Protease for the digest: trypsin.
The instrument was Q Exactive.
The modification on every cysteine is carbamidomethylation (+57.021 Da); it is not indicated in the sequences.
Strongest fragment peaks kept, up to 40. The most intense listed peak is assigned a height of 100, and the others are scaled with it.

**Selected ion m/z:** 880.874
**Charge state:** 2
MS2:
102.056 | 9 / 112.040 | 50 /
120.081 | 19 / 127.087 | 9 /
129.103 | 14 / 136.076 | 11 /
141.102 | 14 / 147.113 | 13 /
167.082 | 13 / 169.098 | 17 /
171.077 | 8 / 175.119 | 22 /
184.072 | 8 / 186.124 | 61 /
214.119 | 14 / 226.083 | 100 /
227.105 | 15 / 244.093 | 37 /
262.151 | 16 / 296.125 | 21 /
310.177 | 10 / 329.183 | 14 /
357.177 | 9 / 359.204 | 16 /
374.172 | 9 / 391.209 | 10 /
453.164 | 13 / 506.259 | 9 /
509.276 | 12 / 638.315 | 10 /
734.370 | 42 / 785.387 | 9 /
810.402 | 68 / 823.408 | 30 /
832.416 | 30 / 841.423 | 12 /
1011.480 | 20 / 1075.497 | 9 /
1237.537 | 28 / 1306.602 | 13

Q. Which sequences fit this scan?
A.
1. [+42.0106]-SNLPS[+79.9663]EPEFEQAYK - 99%

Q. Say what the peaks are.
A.
| m/z | ion |
|---|---|
| 147.11 | y1 |
| 310.18 | y2 |
| 509.28 | y4 |
| 638.32 | y5 |
| 785.39 | y6 |
| 1011.48 | y8 |
| 244.09 | b2 |
| 357.18 | b3 |
| 129.10 | y1-H2O |
| 1306.60 | y11-H3PO4 |
| 226.08 | b2-H2O |
| 102.06 | a1 |
| 329.18 | a3 |
| 374.17 | int PEF |
| 120.08 | Imm-F |
| 136.08 | Imm-Y |

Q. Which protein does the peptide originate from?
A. NADP-specific glutamate dehydrogenase (gdh, P00369), residues 2 to 15.